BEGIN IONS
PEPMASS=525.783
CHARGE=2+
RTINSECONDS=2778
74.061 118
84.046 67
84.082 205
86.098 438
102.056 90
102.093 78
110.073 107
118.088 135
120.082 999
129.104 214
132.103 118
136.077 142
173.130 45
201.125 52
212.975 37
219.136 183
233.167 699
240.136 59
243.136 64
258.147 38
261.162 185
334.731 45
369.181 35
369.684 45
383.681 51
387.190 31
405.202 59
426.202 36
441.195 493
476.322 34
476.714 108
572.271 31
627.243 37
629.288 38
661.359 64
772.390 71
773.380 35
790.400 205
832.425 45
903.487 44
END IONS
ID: FLEKEGQTV
Confidence: very high
Molecular formula: C47H75N11O16 | Theoretical neutral mass: 1049.5393 Da | Intensity explained: 69% | Bonds covered: 5 of 8 | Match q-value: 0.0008 | Source protein: Paraneoplastic antigen Ma2 (PNMA2, Q9UL42) | Residues: 109-117 | Observed mass: 1049.551 Da | Order taken from the database: K4-Q7
Peak annotations: [(74.061, "immonium T"), (84.046, "immonium E-H2O"), (84.082, "immonium K-NH3"), (86.098, "immonium L/I"), (102.056, "immonium E"), (118.088, "y1"), (120.082, "immonium F"), (201.125, "y2-H2O"), (219.136, "y2"), (233.167, "a2"), (240.136, "int(EK-H2O)"), (243.136, "int(LE)"), (258.147, "int(EK)"), (261.162, "b2"), (387.190, "y4-NH3"), (661.359, "y6"), (772.390, "y7-H2O"), (773.380, "y7-NH3"), (790.400, "y7"), (832.425, "b7"), (903.487, "y8")]

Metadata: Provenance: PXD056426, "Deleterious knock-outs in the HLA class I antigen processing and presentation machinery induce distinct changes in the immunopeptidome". The sample was prepared from Homo sapiens. Sample conditions: strain: HAP1; material: cultured cells; extract: HLA class I immunopeptides (W6/32 immunoprecipitation). These peptides were analyzed without prior protease digestion. Fragmentation was carried out by HCD, with Q Exactive HF as the instrument.